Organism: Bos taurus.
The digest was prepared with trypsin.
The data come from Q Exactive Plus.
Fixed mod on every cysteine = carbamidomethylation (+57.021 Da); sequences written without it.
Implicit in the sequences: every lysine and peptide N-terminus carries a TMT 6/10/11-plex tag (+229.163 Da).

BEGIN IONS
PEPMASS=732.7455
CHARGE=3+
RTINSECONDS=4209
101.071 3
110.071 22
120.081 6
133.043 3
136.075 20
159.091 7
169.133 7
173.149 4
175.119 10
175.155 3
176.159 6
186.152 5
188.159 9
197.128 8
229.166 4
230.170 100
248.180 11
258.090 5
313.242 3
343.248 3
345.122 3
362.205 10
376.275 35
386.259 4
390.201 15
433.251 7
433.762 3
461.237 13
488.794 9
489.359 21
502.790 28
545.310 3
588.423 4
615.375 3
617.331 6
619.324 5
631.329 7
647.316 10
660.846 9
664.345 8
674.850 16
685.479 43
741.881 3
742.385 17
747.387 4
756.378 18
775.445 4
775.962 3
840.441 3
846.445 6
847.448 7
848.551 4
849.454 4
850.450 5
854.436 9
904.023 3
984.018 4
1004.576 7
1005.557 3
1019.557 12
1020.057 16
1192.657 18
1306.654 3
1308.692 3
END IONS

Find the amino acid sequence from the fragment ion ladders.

Precursor record: m/z 732.7455 | charge 3+ | neutral mass 2195.215 Da.

Series: y; read from: C-terminus; start: water plus a proton (19.018):
y1 376.275: +357.257 = K(+229.16)
y2 489.359: +113.084 = L/I
y3 588.423: +99.064 = V
y4 685.479: +97.056 = P
y5 848.551: +163.072 = Y
y? 1192.657: +344.106 = an unresolved gap
From the last y ion to the whole peptide (MH+): 1003.56 = an unresolved gap

b ladder as read from the N-terminus, with a proton (1.007) as the base:
b1 390.201: +389.194 = C(+57.02) with the terminal +229.16
b2 461.237: +71.036 = A
b3 647.316: +186.079 = W
b4 1004.576: +357.260 = K(+229.16)

Partial sequence: CAWK<gap 344.106>YPVLK. Read L as L or I.

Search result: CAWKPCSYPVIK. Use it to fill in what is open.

The gap of 344.106 is PC(+57.02)S, calculated 344.115.
Its calculated mass is 2195.220 Da, and the precursor gives 2195.215.

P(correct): 0.99
Peak labels: 376.275 y1 | 489.359 y2 | 588.423 y3 | 685.479 y4 | 343.248 y4 2+ | 848.551 y5 | 1192.657 y8 | 904.023 y11 2+ | 390.201 b1 | 461.237 b2 | 647.316 b3 | 1004.576 b4 | 502.790 b4 2+ | 631.329 b6 2+ | 674.850 b7 2+ | 756.378 b8 2+ | 854.436 b10 2+ | 362.205 a1 | 619.324 a3 | 169.133 internal PV-CO | 197.128 internal PV | 258.090 internal PC | 345.122 internal PCS | 133.043 imm(C(cam)) | 136.075 imm(Y) | 159.091 imm(W) | 230.170 intact tag